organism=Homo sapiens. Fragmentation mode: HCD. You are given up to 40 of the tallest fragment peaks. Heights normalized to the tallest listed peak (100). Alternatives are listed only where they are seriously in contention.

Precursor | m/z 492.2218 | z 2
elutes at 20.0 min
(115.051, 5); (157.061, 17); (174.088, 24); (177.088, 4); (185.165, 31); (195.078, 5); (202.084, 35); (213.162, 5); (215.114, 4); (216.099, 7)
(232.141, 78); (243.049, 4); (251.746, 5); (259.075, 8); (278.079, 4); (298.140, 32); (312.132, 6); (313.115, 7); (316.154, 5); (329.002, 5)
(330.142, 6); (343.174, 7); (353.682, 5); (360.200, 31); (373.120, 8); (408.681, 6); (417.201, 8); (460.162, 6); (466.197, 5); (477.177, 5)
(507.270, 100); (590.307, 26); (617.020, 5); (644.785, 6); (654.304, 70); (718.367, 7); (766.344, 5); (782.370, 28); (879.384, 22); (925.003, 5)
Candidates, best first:
1. NSQM[+15.9949]FQGR, 99%
Elemental formula: C39H62N14O14S; Theoretical neutral mass: 982.4291 Da; Precursor mass error: -0.0 ppm; Bond coverage: 5 of 7; Protein's organism: Homo sapiens; Observed mass: 982.429 Da; Order not fixed by the main ion series: N1-S2, G7-R8
Assignments:
174.088 a2
202.084 b2
215.114 y2-NH3
216.099 int. SQ
232.141 y2
312.132 b3-H2O
313.115 b3-NH3
330.142 b3
343.174 y3-NH3
360.200 y3
477.177 b4
507.270 y4
590.307 y5-CH4SO
654.304 y5
718.367 y6-CH4SO
782.370 y6